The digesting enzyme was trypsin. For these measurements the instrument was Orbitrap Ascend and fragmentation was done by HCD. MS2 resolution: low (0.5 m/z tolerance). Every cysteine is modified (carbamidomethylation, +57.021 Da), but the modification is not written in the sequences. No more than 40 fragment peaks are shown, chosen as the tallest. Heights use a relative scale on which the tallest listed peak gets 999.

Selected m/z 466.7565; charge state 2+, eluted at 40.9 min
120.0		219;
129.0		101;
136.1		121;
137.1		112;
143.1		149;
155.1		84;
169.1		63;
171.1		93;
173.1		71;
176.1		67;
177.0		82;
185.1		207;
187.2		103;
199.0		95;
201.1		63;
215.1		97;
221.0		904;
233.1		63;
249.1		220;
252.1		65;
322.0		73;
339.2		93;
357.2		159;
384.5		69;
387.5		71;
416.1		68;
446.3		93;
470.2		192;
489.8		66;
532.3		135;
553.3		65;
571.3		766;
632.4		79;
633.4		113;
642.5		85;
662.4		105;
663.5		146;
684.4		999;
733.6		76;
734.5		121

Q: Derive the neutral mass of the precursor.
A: 931.498 Da [(m/z − 1.00728) × 2].

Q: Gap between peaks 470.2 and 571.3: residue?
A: Delta = 101.1; match: threonine (T) (residue mass 101.0).

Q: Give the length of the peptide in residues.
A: Residue count: 8.

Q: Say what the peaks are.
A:
* 185.1 = y1 +R[Label:13C(6)15N(4)]
* 357.2 = y3 +GD
* 470.2 = y4 +I
* 571.3 = y5 +T
* 684.4 = y6 +I
* 249.1 = b2 +TF
* 633.4 = b6
* 339.2 = y3-H2O
* 553.3 = y5-H2O
* 221.0 = a2
* 120.0 = immonium F

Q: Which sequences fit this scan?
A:
1. TFITIGDR[Label:13C(6)15N(4)] - 99%

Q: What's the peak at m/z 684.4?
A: m/z 684.4 is identified as y6, representing the last 6 residues (ITIGDR), charge 1+.

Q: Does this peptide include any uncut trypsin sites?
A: None were missed.

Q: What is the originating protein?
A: Dual specificity mitogen-activated protein kinase kinase 3 (MAP2K3, P46734), residues 48 to 55.

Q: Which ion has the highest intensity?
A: The ion at m/z 684.4 is y6, corresponding to the last 6 residues (ITIGDR), charge 1+.